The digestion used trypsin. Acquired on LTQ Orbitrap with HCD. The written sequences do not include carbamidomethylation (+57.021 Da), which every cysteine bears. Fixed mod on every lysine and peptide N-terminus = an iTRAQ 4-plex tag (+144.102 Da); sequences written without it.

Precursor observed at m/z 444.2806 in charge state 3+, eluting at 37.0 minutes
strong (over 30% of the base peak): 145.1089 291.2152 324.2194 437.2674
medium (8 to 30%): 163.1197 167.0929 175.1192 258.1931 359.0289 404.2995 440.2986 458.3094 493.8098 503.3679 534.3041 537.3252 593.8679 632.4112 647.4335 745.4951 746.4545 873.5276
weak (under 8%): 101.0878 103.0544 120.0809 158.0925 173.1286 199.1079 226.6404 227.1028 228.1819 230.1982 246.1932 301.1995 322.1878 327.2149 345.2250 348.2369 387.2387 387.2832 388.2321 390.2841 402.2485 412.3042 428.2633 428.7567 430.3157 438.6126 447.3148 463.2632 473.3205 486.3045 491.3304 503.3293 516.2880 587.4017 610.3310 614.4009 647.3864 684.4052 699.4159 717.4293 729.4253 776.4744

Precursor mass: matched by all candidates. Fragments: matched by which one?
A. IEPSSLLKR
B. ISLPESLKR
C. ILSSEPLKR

The answer is ISLPESLKR, option B.

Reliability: 99%
Fragment matches:
tag ion 145.1089
y1-NH3 158.0925
y1 175.1192
int(PE-CO) 199.1079
int(PE) 227.1028
a1 230.1982
b1 258.1931
y4 2+ 324.2194
b2-H2O 327.2149
b2 345.2250
y6-H2O 2+ 428.2633
y6-NH3 2+ 428.7567
a3 430.3157
y6 2+ 437.2674
b3-H2O 440.2986
y2 447.3148
b3 458.3094
int(SLK) 473.3205
y7 2+ 493.8098
y8 2+ 537.3252
y4 647.4335
b5 684.4052
int(PESLK) 699.4159
y5 776.4744
y6 873.5276